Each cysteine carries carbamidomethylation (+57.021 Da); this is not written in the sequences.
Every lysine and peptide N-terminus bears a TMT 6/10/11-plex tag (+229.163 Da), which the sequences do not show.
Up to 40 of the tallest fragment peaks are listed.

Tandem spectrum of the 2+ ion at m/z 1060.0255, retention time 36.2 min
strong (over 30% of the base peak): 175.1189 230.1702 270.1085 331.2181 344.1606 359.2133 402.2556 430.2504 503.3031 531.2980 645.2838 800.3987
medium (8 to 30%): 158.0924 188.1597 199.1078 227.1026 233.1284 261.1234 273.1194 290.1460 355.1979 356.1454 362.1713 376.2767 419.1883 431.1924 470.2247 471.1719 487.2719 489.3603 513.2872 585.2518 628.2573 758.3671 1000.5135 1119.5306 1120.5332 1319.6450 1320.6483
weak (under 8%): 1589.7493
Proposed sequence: EATPGDISPYTIPEEDR (0.99)
Modifications: only the fixed ones; Calculated monoisotopic mass: 2118.0320 Da; Error: +2.1 ppm; Matched intensity: 89%; Bond coverage: 10 of 16; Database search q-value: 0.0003; Precursor neutral mass: 2118.036 Da; Residues the ladder does not order: P4-D6, I7-S8, P9-T11, P13-E14
Peak labels: [(359.2133, "b1"), (230.1702, "intact tag"), (430.2504, "b2"), (175.1189, "y1"), (331.2181, "a1"), (531.2980, "b3"), (270.1085, "internal PGD"), (800.3987, "b6"), (402.2556, "a2"), (645.2838, "y5"), (503.3031, "a3"), (344.1606, "internal PYT-H2O"), (290.1460, "y2"), (227.1026, "internal PE"), (362.1713, "internal PYT"), (233.1284, "internal PY-CO"), (628.2573, "y5-NH3"), (419.1883, "y3"), (470.2247, "internal PGDIS"), (199.1078, "internal TP"), (356.1454, "internal PEE"), (261.1234, "internal PY"), (471.1719, "internal PEED"), (158.0924, "y1-NH3"), (1319.6450, "y11"), (1000.5135, "b8"), (513.2872, "b3-H2O"), (1119.5306, "y9"), (758.3671, "y6"), (273.1194, "y2-NH3")]

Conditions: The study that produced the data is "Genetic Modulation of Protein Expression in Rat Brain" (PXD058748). The sample material stems from Rattus norvegicus. Sample conditions: material: whole brain. The proteins had been digested by trypsin. Peptides were fragmented with HCD and the spectra were recorded on Orbitrap Fusion.